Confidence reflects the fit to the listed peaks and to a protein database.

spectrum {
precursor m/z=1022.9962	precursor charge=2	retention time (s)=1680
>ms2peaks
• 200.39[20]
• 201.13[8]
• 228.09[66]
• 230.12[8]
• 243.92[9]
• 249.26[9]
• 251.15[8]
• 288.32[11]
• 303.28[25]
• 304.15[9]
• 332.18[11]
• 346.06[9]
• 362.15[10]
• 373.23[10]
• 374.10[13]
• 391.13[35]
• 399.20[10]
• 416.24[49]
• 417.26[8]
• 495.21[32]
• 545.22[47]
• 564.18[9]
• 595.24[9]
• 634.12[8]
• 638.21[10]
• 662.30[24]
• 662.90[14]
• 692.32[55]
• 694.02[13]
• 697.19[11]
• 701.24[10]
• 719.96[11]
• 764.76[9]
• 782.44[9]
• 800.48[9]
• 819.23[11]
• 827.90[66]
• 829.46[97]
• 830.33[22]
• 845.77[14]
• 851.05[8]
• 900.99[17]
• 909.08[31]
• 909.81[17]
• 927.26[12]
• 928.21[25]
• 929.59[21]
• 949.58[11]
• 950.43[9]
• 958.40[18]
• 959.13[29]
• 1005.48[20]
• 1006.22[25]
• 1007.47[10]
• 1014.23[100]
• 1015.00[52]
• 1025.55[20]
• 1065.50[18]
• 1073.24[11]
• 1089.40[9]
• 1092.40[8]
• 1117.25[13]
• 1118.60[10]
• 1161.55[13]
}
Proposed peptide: NLYSEDSGNHVHFEIRK
Estimated probability: 0.99
Runners-up: none
Chemical formula: C89H133N27O29 | Monoisotopic mass: 2043.9763 Da | Precursor error: +0.8 ppm | Cleavages seen: 11 of 16 | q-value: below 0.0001 | Protein: Stage II sporulation protein Q (spoIIQ, P71044) | Species: Bacillus subtilis | Measured neutral mass: 2043.978 Da | Residues the ladder does not order: N1-L2, S4-E5, S7-N9, R16-K17
Assigned peaks: b2 228.09; y2 303.28; b3-NH3 374.10; b3 391.13; y3-NH3 399.20; y3 416.24; y3 iso1 417.26; y4 545.22; y11 2+ 662.30; y5 692.32; y12 2+ 719.96; y14 2+ 827.90; y6 829.46; y6 iso1 830.33; prec-H2O 2+ 1014.23; y8 1065.50; a10 1089.40; b10 1117.25; y9-H2O 1161.55

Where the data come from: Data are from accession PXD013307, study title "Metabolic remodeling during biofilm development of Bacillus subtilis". The analysed material came from Bacillus subtilis subsp. subtilis NCIB 3610 = ATCC 6051 = DSM 10. The sample: strain: NCIB 3610; material: pellicle biofilm cells; time: 28 h. Proteolysis was carried out with trypsin. Fragmented by HCD. Fragments were measured at unit resolution, so match them within 0.5 m/z.